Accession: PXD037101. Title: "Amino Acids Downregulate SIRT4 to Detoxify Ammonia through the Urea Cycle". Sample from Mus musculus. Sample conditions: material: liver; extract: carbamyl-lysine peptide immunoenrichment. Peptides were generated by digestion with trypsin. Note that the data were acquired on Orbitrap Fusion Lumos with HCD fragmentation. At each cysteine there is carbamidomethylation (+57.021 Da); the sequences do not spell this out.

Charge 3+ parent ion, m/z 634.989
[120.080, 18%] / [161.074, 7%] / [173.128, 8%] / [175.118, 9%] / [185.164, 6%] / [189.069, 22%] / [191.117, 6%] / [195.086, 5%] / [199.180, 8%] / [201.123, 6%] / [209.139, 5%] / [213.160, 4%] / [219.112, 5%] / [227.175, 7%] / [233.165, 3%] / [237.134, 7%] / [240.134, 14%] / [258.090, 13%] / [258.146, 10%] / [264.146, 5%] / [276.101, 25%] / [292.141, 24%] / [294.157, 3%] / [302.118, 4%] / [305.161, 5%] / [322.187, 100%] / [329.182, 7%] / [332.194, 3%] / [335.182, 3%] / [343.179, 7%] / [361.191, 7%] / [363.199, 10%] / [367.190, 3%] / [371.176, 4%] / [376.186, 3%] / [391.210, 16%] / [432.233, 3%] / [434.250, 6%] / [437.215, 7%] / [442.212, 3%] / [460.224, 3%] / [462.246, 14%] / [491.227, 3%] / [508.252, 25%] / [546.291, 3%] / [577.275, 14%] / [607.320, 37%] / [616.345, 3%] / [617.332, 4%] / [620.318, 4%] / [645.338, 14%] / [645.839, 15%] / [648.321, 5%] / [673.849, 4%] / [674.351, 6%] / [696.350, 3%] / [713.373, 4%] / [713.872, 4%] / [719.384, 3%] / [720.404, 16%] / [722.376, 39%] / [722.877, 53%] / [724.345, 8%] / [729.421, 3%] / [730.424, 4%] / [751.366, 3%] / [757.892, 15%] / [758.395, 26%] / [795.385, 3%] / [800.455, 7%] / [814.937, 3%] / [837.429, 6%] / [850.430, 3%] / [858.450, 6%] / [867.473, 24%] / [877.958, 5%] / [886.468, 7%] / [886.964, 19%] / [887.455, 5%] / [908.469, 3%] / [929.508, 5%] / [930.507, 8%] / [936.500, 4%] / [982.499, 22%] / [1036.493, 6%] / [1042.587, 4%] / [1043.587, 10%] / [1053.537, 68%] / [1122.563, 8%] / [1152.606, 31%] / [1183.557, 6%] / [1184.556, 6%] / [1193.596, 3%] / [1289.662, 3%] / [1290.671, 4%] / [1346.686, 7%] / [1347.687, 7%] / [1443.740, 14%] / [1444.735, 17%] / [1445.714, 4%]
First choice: MGSLAPGHVADFLVADFR 99%
Calculated mass: 1901.9458 Da
Matched intensity: 80%
Bond coverage: 17 of 17
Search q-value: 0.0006
Protein match: Ketohexokinase (Khk, P97328)
Protein's organism: Mus musculus
Peptide ends: one end was not made by the enzyme
Labelled peaks: 175.12 is y1, 322.19 is y2, 437.22 is y3, 219.11 is y3^2, 508.25 is y4, 607.32 is y5, 720.40 is y6, 867.47 is y7, 982.50 is y8, 1053.54 is y9, 1152.61 is y10, 1289.66 is y11, 645.34 is y11^2, 1346.69 is y12, 673.85 is y12^2, 1443.74 is y13, 722.38 is y13^2, 757.89 is y14^2, 886.47 is y17^2, 189.07 is b2, 276.10 is b3, 460.22 is b5, 376.19 is b8^2, 850.43 is b9, 1036.49 is b11, 1183.56 is b12, 305.16 is y2-NH3, 491.23 is y4-NH3, 713.37 is y13-H2O^2, 258.09 is b3-H2O, 371.18 is b4-H2O, 442.21 is b5-H2O, 161.07 is a2, 173.13 is internal SL-CO, 185.16 is internal LV-CO, 195.09 is internal GH, 201.12 is internal SL, 209.14 is internal HV-CO, 213.16 is internal LV, 237.13 is internal HV, 240.13 is internal GSL-H2O, 258.15 is internal GSL, 292.14 is internal PGH, 294.16 is internal GHV, 329.18 is internal GSLA, 391.21 is internal PGHV, 462.25 is internal PGHVA, 577.28 is internal PGHVAD, 120.08 is imm(F), 645.84 is y11^2+i, 674.35 is y12^2+i, 713.87 is y13-H2O^2+i, 722.88 is y13^2+i, 758.40 is y14^2+i, 1184.56 is b12+i, 1290.67 is y11+i, 1347.69 is y12+i, 1444.74 is y13+i